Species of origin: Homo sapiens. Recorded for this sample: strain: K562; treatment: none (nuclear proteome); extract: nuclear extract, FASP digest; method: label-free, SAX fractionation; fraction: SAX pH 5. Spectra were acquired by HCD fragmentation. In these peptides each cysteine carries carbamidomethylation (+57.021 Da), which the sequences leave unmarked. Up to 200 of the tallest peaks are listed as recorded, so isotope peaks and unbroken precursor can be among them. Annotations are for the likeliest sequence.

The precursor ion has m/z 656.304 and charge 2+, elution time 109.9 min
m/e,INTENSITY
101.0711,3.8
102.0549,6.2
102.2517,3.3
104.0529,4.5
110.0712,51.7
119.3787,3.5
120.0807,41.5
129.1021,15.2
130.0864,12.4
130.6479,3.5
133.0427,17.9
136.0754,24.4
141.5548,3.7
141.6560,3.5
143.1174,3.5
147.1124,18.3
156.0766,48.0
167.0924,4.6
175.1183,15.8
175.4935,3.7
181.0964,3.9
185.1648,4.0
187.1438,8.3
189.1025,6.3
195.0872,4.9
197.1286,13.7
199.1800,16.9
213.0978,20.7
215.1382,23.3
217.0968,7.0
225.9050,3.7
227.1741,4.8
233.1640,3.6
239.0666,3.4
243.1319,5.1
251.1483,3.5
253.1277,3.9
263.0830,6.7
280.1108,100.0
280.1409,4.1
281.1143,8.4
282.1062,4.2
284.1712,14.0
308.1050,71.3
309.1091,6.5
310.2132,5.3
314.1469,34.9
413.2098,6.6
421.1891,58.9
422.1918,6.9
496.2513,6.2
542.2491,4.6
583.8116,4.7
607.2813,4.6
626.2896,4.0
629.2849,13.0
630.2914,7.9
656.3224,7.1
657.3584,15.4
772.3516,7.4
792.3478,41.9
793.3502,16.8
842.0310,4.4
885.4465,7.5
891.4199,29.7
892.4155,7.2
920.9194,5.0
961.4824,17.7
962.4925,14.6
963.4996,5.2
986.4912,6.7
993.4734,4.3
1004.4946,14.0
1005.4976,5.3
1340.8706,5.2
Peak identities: 102.0549 -> imm(E); 110.0712 -> imm(H); 120.0807 -> imm(F); 133.0427 -> a1; 136.0754 -> imm(Y); 156.0766 -> y1; 195.0872 -> y2-H2O; 213.0978 -> y2; 280.1108 -> a2; 281.1143 -> a2 iso1; 308.1050 -> b2; 309.1091 -> b2 iso1; 314.1469 -> y3; 413.2098 -> y4; 421.1891 -> b3; 422.1918 -> b3 iso1; 542.2491 -> y5; 629.2849 -> y6; 630.2914 -> y6 iso1; 792.3478 -> y7; 793.3502 -> y7 iso1; 891.4199 -> y8; 892.4155 -> y8 iso1; 986.4912 -> y9-H2O; 1004.4946 -> y9; 1005.4976 -> y9 iso1
Best hit: CFLVYSEVTGH (0.99)
Modified residues: only the fixed ones
Molecular formula: C59H86N14O18S
Taxon: Homo sapiens
Neutral mass: 1310.593 Da
Stretches of unproven order: C1-F2